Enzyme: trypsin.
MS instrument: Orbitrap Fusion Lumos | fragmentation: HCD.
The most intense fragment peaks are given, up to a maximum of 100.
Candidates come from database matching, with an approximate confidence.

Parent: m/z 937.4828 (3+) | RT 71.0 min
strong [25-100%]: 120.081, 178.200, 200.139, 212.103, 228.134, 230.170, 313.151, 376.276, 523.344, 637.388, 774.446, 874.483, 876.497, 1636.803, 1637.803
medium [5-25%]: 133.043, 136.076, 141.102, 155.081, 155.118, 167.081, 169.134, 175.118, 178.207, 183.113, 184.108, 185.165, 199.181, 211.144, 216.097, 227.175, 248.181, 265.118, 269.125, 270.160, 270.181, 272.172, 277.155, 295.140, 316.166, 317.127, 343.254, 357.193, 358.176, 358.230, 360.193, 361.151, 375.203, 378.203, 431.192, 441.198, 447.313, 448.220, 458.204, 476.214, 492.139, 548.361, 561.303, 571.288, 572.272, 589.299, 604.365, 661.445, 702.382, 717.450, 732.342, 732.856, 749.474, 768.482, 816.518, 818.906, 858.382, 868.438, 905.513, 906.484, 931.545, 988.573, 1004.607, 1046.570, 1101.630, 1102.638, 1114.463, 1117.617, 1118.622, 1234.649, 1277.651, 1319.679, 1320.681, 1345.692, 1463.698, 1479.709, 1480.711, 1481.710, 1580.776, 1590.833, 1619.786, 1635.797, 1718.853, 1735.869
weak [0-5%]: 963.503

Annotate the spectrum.
F immonium = 120.081 | C(cam) immonium = 133.043 | Y immonium = 136.076 | a2 = 200.139 | b2 = 228.134 | intact tag = 230.170 | int. IVG = 270.181 | int. PNT-H2O = 295.140 | int. PNT = 313.151 | int. GVC(cam) = 317.127 | b3-H2O = 357.193 | b3-NH3 = 358.176 | int. TYL-H2O = 360.193 | b3 = 375.203 | y1 = 376.276 | int. TYL = 378.203 | int. PNTY = 476.214 | int. C(cam)SDE = 492.139 | y2 = 523.344 | int. PNTYL = 589.299 | y3 = 637.388 | int. PNTYLI = 702.382 | y4 = 774.446 | y6 = 988.573 | y7 = 1117.617 | y9 = 1319.679 | y10 = 1479.709 | y10 iso1 = 1480.711 | y10 iso2 = 1481.710 | y12 = 1635.797

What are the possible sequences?
1) NLFPNTYLIVGVC(cam)SDELTHNFK(tmt) (99%)

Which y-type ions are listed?
y1, y2, y3, y4, y6, y7, y9, y10 and y12.

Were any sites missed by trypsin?
None present.

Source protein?
Choline-phosphate cytidylyltransferase A (Pcyt1a, P49586), residues 101 to 122.